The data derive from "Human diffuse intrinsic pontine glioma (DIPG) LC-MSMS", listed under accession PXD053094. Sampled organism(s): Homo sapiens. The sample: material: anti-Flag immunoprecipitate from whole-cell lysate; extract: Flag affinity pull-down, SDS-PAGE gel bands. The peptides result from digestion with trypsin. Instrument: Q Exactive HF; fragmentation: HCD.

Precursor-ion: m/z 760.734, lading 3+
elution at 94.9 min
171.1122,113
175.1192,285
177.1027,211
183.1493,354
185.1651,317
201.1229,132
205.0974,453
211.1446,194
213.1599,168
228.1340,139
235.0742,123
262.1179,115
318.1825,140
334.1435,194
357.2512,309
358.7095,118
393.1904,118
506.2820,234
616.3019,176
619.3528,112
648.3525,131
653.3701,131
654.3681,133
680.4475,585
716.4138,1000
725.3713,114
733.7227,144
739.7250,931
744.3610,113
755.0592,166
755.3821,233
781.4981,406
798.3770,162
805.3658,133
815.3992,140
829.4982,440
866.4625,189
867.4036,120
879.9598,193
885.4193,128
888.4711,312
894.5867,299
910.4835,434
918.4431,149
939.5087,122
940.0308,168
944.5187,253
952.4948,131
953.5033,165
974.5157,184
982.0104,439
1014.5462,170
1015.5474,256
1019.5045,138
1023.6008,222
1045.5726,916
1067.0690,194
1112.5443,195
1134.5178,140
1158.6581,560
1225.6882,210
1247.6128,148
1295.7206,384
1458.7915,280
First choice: FGLGFNSVYHITDIPIIMSR (0.99)
Modifications: none
Chemical formula: C106H162N26O28S
Explained intensity: 48%
Cleavages seen: 16 of 19
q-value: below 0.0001
Protein match: Sacsin (SACS, Q9NZJ4)
Fragment annotation: 171.1122: int. GL; 175.1192: y1; 177.1027: a2; 183.1493: int. IP-CO; 205.0974: b2; 211.1446: int. IP; 228.1340: int. GLG; 262.1179: int. FN; 318.1825: b3; 358.7095: y6^2; 393.1904: y3; 506.2820: y4; 619.3528: y5; 648.3525: y11^2; 716.4138: y6; 755.0592: precursor-NH3^3; 829.4982: y7; 879.9598: y15^2; 944.5187: y8; 953.5033: y16^2; 982.0104: y17^2; 1045.5726: y9; 1067.0690: y19^2; 1158.6581: y10; 1295.7206: y11; 1458.7915: y12